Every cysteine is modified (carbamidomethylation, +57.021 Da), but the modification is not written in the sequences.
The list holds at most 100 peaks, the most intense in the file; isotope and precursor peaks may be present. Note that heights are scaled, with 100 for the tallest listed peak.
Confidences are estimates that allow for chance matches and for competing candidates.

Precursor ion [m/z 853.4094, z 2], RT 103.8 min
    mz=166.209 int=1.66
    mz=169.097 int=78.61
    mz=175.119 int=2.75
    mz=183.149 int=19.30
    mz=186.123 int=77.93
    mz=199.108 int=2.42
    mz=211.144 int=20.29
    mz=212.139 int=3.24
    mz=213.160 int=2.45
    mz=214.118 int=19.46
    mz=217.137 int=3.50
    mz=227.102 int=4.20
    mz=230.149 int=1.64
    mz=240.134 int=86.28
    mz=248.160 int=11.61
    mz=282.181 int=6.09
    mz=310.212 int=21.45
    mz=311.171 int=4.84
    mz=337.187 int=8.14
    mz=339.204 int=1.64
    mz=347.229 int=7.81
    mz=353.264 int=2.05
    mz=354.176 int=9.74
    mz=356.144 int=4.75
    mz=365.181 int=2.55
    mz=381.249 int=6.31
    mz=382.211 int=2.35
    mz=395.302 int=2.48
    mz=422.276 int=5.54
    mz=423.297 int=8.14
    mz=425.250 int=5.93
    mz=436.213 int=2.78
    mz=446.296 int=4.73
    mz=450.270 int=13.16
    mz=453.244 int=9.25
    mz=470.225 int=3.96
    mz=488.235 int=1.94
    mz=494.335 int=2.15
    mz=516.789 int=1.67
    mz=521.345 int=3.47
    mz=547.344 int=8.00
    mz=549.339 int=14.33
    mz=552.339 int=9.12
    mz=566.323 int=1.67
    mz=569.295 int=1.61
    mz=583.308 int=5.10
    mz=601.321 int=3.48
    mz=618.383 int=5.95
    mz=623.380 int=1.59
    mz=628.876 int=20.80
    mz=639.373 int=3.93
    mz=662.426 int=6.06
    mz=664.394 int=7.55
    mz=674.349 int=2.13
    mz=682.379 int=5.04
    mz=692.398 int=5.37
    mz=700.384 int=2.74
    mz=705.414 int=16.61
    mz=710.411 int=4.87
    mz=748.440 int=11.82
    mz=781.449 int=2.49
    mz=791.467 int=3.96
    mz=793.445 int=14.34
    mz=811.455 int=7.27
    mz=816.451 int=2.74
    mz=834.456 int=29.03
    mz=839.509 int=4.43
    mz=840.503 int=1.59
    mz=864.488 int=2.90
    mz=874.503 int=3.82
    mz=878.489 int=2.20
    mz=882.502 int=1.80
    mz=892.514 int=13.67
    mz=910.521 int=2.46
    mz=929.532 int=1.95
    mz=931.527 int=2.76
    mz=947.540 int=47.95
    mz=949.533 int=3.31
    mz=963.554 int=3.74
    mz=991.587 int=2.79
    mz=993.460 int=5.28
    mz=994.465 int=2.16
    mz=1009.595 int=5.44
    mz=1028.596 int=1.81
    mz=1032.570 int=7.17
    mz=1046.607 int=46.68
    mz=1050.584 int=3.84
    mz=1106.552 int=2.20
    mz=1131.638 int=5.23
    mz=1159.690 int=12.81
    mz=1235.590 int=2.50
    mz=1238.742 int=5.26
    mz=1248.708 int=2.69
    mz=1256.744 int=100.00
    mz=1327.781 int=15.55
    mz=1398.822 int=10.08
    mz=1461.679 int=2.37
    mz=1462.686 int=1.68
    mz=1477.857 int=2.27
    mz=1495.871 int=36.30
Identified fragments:
175.119,y1
217.137,a2
488.235,y9-H2O^2
674.349,y6
993.460,y9
994.465,y9 13C
1106.552,y10
1235.590,y11
1461.679,y13
1462.686,y13 13C
Top hit: MIPEEIGFDAEGELR
Chance of being right: 90%
Could also be: none close
Modifications: none
Molecular formula: C74H116N18O26S
Bonds covered: 6 of 14
Source protein: Acetylornithine deacetylase/succinyl-diaminopimelate desuccinylase related protein (Rmet_3442, Q1LHR2)
Taxon: Cupriavidus metallidurans
Neutral mass: 1704.804 Da
Order not fixed by the main ion series: M1-I2, P3-E4, G7-D9, A10-L14

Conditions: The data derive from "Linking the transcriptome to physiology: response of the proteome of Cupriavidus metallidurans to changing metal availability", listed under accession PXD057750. The material is from Cupriavidus metallidurans CH34. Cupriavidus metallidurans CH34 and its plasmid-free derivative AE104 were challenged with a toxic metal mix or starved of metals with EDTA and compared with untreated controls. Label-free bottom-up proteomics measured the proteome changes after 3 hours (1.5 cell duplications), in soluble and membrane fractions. Sample details: medium: Tris-buffered mineral salt medium with sodium gluconate. The enzyme used for digestion was trypsin. Recorded with HCD fragmentation (instrument: Orbitrap Exploris 480).